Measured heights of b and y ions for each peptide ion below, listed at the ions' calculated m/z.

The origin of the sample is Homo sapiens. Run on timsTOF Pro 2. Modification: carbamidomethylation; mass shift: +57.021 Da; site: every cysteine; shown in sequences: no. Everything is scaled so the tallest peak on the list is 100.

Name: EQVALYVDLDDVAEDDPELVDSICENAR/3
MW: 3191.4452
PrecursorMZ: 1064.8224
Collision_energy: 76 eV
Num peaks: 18
360.199 83 y3
428.214 70 b4
489.242 42 y4
541.298 48 b5
649.272 43 y5
701.835 100 y12 2+
704.361 54 b6
762.356 10 y6
849.388 67 y7
964.415 43 y8
966.436 73 y17 2+
1063.484 36 y9
1146.568 49 b10
1176.568 25 y10
1261.595 25 b11
1517.690 23 y13
1632.717 12 y14
1761.760 11 y15

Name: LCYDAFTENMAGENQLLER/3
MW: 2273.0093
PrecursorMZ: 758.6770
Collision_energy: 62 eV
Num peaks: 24
274.122 16 b2
304.162 30 y2
417.246 44 y3
530.330 23 y4
552.212 30 b4
580.790 32 y10 2+
623.249 27 b5
658.388 35 y5
702.333 29 y12 2+
770.318 14 b6
772.431 49 y6
871.365 66 b7
901.474 15 y7
958.495 100 y8
1000.408 17 b8
1029.532 61 y9
1114.451 19 b9
1160.573 17 y10
1245.491 21 b10
1274.616 27 y11
1403.658 10 y12
1504.706 24 y13
1616.636 5 b14
1651.774 20 y14

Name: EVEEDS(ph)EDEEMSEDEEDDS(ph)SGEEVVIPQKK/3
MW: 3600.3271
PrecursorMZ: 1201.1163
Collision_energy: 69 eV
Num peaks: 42
229.118 17 b2
275.208 11 y2
358.161 10 b3
403.266 10 y3
470.795 12 y8 2+
487.203 8 b4
500.319 100 y4
535.316 13 y9 2+
602.230 12 b5
607.343 12 y11 2+
613.403 24 y5
712.472 20 y6
748.356 6 y13 2+
805.869 15 y14 2+
811.540 12 y7
870.390 8 y15 2+
898.271 9 b7
934.912 13 y16 2+
940.583 6 y8
992.425 10 y17 2+
1013.298 9 b8
1056.946 9 y18 2+
1069.625 4 y9
1100.463 8 y19 2+
1126.647 8 y10
1142.341 11 b9
1165.983 16 y20 2+
1213.679 6 y11
1230.504 10 y21 2+
1271.384 7 b10
1295.025 13 y22 2+
1352.539 11 y23 2+
1402.424 5 b11
1489.456 3 b12
1495.704 5 y13
1500.559 3 y25 2+
1558.073 3 y26 2+
1610.731 9 y14
1618.499 7 b13
1622.594 6 y27 2+
1687.115 3 y28 2+
1862.568 4 b15

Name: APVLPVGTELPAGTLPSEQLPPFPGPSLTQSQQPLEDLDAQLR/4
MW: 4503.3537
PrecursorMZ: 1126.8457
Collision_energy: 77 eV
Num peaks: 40
268.166 35 b3
288.203 31 y2
381.250 45 b4
416.262 29 y3
478.302 25 b5
480.243 46 y8 2+
487.299 100 y4
536.785 32 y9 2+
577.371 23 b6
585.312 32 y10 2+
602.326 33 y5
634.392 16 b7
713.370 32 y12 2+
715.410 47 y6
735.440 41 b8
830.437 28 y7
864.483 19 b9
959.479 14 y8
977.567 12 b10
1072.563 5 y9
1097.061 35 y20 2+
1145.656 19 b12
1169.616 32 y10
1170.595 33 y21 2+
1202.678 5 b13
1219.122 28 y22 2+
1267.648 45 y23 2+
1297.675 26 y11
1303.726 28 b14
1324.190 24 y24 2+
1416.810 54 b15
1425.733 5 y12
1512.765 17 y13
1544.783 14 y28 2+
1601.325 21 y29 2+
1640.824 17 y14
1729.937 13 b18
1741.871 5 y15
1857.996 11 b19
1971.080 13 b20